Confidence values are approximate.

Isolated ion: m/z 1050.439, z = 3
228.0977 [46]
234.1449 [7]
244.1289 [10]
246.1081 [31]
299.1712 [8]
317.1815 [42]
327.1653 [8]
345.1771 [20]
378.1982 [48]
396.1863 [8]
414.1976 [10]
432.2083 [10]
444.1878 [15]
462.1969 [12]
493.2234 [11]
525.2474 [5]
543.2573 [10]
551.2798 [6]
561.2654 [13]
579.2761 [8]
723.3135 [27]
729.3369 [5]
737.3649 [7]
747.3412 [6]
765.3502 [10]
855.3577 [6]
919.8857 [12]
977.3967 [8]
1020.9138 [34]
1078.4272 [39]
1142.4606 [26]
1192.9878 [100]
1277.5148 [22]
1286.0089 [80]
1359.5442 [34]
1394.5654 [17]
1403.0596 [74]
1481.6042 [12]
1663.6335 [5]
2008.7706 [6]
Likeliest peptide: STGVSFWTQDSDENEQERQSDTEDGSSK 99%
PTMs: none
Theoretical neutral mass: 3148.2977 Da
Explained intensity: 90%
Bonds covered: 15 of 27
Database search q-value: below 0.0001
Species: Mus musculus
Order not fixed by the main ion series: S1-G3, N14-D21, T22-E23, G25-S26, S27-K28
Matched peaks: 234.14 [y2+] | 378.20 [y4+] | 493.22 [y5+] | 723.31 [y7+] | 855.36 [y15++] | 919.89 [y16++] | 977.40 [y17++] | 1020.91 [y18++] | 1078.43 [y19++] | 1142.46 [y20++] | 1192.99 [y21++] | 1286.01 [y22++] | 1359.54 [y23++] | 1403.06 [y24++] | 246.11 [b3+] | 345.18 [b4+] | 432.21 [b5+] | 579.28 [b6+] | 765.35 [b7+] | 1277.51 [y22-NH3++] | 1394.57 [y24-NH3++] | 228.10 [b3-H2O+] | 327.17 [b4-H2O+] | 414.20 [b5-H2O+] | 561.27 [b6-H2O+] | 747.34 [b7-H2O+] | 317.18 [a4+] | 551.28 [a6+] | 737.36 [a7+] | 244.13 [int(GVS)]

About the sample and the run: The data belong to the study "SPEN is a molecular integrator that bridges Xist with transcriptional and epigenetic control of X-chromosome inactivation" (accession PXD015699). The sample is from Mus musculus. Protease for the digest: trypsin. Which instrument and fragmentation? Q Exactive HF-X and HCD.